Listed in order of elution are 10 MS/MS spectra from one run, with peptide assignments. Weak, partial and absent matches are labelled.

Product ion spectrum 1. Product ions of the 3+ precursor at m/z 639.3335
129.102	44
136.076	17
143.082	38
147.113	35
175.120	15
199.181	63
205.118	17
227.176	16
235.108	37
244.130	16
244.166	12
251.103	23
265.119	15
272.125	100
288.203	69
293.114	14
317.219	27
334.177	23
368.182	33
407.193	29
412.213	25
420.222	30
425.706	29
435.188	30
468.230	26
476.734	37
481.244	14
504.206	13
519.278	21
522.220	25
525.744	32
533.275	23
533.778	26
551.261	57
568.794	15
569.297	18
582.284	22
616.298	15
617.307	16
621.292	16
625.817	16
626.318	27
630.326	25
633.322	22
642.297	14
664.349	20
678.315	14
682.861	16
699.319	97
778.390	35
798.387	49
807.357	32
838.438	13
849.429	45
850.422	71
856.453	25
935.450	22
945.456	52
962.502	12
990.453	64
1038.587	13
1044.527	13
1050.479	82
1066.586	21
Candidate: KRGHTQDEIANIMGTSR with an M+2 precursor, probability 99%
Assignments:
y1	175.120
b7^2+	412.213
y4	420.222
b8^2+	476.734
b9^2+	533.275
b9^2+ 13C	533.778
y5	551.261
b10^2+	568.794
b10^2+ 13C	569.297
b11-17^2+	617.307
b11^2+	625.817
b11^2+ 13C	626.318
y6	664.349
y7	778.390
y8	849.429
y9	962.502

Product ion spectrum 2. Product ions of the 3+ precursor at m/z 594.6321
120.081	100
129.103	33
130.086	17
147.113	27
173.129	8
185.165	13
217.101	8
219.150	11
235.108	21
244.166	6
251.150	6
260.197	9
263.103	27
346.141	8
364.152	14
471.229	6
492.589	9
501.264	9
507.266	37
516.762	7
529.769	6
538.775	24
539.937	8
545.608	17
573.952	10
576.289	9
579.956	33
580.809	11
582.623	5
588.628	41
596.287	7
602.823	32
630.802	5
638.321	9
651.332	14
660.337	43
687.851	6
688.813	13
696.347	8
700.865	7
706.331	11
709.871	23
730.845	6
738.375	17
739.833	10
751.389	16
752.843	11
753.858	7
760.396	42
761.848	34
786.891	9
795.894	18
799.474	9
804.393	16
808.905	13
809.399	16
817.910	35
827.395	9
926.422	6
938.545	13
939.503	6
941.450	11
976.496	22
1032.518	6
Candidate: unknown

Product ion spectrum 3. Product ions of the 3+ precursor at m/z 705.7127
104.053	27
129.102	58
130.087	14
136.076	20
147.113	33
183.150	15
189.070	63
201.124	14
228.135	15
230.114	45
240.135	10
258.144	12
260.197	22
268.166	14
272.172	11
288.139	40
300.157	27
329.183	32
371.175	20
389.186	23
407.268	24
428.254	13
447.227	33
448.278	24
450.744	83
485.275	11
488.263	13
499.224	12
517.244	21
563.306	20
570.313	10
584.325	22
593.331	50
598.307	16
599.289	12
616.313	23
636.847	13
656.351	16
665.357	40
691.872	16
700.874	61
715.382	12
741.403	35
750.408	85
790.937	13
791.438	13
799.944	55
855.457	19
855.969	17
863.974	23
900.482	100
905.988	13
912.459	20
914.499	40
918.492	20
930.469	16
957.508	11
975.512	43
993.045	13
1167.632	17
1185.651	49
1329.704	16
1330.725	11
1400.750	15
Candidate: MGVTQVVAGSPIGP[+15.9949]NKDTSIK, probability 75%
Assignments:
imm. M	104.053
y1-18	129.102
y1-17	130.087
y1	147.113
b2	189.070
VT internal	201.124
QV internal	228.135
TQ internal	230.114
GVT-18 internal	240.135
GVT internal	258.144
y2	260.197
PIG internal	268.166
b3	288.139
VTQ internal	329.183
b4-18	371.175
b4	389.186
VTQV internal	428.254
y4	448.278
y8-18^2+	450.744
y9^2+	488.263
b5	517.244
y5	563.306
y11-18^2+	584.325
y11^2+	593.331
b6-18	598.307
b6-17	599.289
b6	616.313
y12^2+	636.847
y13-18^2+	656.351
y13^2+	665.357
y14-18^2+	691.872
y14^2+	700.874
b7	715.382
y15-18^2+	741.403
y15^2+	750.408
y16-18^2+	790.937
y16-17^2+	791.438
y16^2+	799.944
y17-17^2+	855.457
y17^2+	863.974
y8-18	900.482
y18-17^2+	905.988
b10-18	912.459
y18^2+	914.499
y8	918.492
b10	930.469
y9-18	957.508
y9	975.512
y11-18	1167.632
y11	1185.651
y13	1329.704
y14	1400.750

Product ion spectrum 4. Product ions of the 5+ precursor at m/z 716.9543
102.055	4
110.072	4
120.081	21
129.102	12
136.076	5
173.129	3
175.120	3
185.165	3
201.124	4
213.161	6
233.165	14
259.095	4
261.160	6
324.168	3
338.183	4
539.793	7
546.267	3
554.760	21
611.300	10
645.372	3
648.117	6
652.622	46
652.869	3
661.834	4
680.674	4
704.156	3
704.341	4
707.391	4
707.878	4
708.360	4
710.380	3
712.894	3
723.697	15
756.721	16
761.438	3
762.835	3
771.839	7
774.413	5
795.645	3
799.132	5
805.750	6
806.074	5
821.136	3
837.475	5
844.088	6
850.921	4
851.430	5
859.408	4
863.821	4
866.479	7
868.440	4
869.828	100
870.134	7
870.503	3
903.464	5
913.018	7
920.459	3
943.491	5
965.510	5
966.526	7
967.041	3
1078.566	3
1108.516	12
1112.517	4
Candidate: TVHPPLEEM[+15.9949]DFVEDYARDLVEPLNGAKEGHR with an M+1 precursor, probability 90%
Assignments:
imm. E	102.055
imm. H	110.072
imm. F	120.081
imm. Y	136.076
a2	173.129
y1	175.120
b2	201.124
b3	338.183
y10^2+	539.793
b6	645.372
y18^3+	680.674
y13^2+	710.380
y19^3+	723.697
y20^3+	756.721
b7	774.413
y21^3+	805.750
y22^3+	844.088
y8	868.440
b8	903.464
y10	1078.566

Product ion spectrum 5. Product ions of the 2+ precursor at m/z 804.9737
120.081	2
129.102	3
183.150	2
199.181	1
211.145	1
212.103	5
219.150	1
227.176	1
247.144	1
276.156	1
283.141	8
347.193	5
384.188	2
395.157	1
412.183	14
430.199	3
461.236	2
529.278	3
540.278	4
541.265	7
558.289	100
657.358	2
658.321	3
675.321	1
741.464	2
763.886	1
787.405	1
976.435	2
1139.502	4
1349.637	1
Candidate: LLLDGGAIDP[+15.9949]QLIVR, probability 35%
Assignments:
a2	199.181
b2	227.176
y6	741.464

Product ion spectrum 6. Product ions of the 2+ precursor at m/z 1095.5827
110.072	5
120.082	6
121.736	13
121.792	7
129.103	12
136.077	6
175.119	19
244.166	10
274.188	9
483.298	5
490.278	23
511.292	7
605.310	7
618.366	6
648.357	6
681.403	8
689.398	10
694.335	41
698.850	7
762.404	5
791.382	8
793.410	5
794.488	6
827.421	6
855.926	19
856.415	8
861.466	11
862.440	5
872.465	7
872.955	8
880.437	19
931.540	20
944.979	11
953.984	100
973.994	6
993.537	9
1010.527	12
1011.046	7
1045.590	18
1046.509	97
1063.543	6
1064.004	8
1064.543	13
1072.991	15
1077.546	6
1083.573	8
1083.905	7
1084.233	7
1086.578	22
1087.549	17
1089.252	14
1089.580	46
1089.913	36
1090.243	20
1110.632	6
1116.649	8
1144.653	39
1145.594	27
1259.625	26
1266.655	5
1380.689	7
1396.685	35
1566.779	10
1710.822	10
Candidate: LGLPVGSGIHNVPSAWDW[+15.9949]LR, probability 75%
Assignments:
imm. H	110.072
y1	175.119
y3	490.278
PVGSGI internal	511.292
y4	605.310
b8	681.403
y11^2+	698.850
y5	791.382
b9	794.488
y14^2+	827.421
y15^2+	855.926
y6	862.440
b10	931.540
y17-18^2+	944.979
y17^2+	953.984
y18^2+	1010.527
b11	1045.590
y8	1046.509
precursor-18^2+	1086.578
b12	1144.653
y9	1145.594
y10	1259.625
y11	1396.685
y13	1566.779
y15	1710.822

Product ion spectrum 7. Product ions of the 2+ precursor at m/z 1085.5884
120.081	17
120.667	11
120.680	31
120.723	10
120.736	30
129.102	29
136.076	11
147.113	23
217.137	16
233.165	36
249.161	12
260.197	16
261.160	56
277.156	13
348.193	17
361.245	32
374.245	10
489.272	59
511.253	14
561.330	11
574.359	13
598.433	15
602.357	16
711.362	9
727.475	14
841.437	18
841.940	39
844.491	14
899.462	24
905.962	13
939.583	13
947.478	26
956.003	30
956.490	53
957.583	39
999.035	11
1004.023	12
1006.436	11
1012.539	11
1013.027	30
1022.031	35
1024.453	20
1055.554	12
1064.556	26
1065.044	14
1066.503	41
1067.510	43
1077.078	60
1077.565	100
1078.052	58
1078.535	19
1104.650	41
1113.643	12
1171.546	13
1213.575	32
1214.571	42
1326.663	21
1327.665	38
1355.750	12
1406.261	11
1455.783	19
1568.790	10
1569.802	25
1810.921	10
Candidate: FLIDINKLFPEEQAETLK with a sodium ion in place of a proton (+21.982 Da); the site is not settled, probability 45% or FLIDINKLFPEEQAETIK with a sodium ion in place of a proton (+21.982 Da); the site is not settled, probability 45%
Assignments, taking the likeliest candidate:
imm. F	120.081
y1-18	129.102
y1	147.113
a2	233.165
y2	260.197
b2	261.160
y3	361.245
b3	374.245
b4	489.272
y5	561.330
a5	574.359
b5	602.357
y14^2+	841.437
b7	844.491
b16-17^2+	947.478
b8	957.583
b17-17^2+	1004.023
y9	1066.503
y9 13C	1067.510
b9	1104.650
y10	1213.575
y10 13C	1214.571
y11	1326.663
y13	1568.790

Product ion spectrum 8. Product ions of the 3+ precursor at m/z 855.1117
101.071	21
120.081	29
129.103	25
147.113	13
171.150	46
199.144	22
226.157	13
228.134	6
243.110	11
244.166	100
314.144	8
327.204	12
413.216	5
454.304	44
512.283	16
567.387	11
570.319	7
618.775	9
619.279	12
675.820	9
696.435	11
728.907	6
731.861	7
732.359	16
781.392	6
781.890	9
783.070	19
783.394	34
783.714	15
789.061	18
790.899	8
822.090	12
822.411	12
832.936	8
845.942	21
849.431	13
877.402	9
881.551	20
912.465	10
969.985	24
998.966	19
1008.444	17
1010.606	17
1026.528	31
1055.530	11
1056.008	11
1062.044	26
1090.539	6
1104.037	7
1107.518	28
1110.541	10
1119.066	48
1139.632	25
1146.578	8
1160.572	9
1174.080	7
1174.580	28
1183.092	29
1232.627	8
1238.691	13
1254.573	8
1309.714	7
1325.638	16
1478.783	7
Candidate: VVQNAIDDMVFAVEEGKEIPLPK with a sodium ion in place of a proton (+21.982 Da) (unlocalised), probability 90%
Assignments:
imm. Q	101.071
imm. F	120.081
y1-18	129.103
y1	147.113
a2	171.150
b2	199.144
y2-18	226.157
VQ internal	228.134
QN internal	243.110
y2	244.166
QNA internal	314.144
b3	327.204
VQNA internal	413.216
y4	454.304
b5	512.283
y5	567.387
y10^2+	570.319
y6	696.435
y13^2+	728.907
y21^3+	789.061
y22^3+	822.090
precursor-17^3+	849.431
b8	877.402
y8	881.551
y16^2+	912.465
y17^2+	969.985
b18^2+	998.966
b9	1008.444
y9	1010.606
y18^2+	1026.528
b19^2+	1055.530
y19^2+	1062.044
b20^2+	1104.037
b10	1107.518
y20-17^2+	1110.541
y20^2+	1119.066
y10	1139.632
b21^2+	1160.572
y21-18^2+	1174.080
y21-17^2+	1174.580
y21^2+	1183.092
y22^2+	1232.627
y11	1238.691
b11	1254.573
b12	1325.638

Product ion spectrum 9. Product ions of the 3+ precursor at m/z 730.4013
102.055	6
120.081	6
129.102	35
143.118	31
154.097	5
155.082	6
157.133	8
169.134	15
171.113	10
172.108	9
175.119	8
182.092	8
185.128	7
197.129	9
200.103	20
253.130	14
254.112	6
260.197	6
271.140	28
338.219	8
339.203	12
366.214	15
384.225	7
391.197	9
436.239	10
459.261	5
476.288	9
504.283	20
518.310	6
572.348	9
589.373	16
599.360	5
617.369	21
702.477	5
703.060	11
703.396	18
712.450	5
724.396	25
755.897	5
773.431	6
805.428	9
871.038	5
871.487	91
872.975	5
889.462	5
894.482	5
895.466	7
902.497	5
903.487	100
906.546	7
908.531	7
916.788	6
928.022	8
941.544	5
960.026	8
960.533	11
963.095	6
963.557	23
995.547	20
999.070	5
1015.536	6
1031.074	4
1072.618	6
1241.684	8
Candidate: none found

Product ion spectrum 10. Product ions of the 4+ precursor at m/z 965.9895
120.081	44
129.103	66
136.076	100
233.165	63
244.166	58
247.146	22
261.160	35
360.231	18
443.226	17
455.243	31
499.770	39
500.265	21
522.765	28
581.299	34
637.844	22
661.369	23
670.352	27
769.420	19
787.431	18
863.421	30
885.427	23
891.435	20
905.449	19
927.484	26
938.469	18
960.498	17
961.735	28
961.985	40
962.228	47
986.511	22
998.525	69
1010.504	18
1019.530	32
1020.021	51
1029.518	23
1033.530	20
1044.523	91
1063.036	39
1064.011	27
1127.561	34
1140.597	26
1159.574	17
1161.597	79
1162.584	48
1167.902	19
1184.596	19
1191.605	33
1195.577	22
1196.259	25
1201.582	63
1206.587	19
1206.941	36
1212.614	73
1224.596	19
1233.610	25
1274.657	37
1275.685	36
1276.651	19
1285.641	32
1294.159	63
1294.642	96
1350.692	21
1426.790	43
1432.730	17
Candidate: KAQDGGIVSAAYIYGLESGLLDGVIIADKEDGFAAAPK with a calcium ion in place of two protons (+37.947 Da); the site is not settled, probability 40%
Assignments:
imm. F	120.081
y1-18	129.103
imm. Y	136.076
y2	244.166
b4	443.226
b10-18^2+	455.243
b11^2+	499.770
b12^2+	581.299
b13^2+	637.844
y7	661.369
b7	670.352
b8	769.420
y9	905.449
b10	927.484
precursor-17^4+	961.735
precursor-17^4+ 13C	961.985
precursor-17^4+ 13C2	962.228
b11	998.525
y20-18^2+	1010.504
y20^2+	1019.530
y10	1033.530
y21^2+	1063.036
y22^2+	1127.561
b12	1161.597
y12-18	1201.582
b36^3+	1206.587
y24^2+	1212.614
b13	1274.657
y25-17^2+	1285.641
y25^2+	1294.159
y26^2+	1350.692

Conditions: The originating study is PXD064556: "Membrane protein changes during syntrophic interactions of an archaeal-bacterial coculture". Species listed for the study: Nitratidesulfovibrio vulgaris str. Hildenborough and Methanococcus maripaludis S2. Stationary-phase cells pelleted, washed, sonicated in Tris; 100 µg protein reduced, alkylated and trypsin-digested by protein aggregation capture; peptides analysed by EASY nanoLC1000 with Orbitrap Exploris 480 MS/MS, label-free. The sample: treatment: monoculture; material: whole cells; medium: CCMA medium, anaerobic, 37 °C; time: stationary phase. Protease: trypsin. These are HCD spectra acquired on Orbitrap Exploris 480.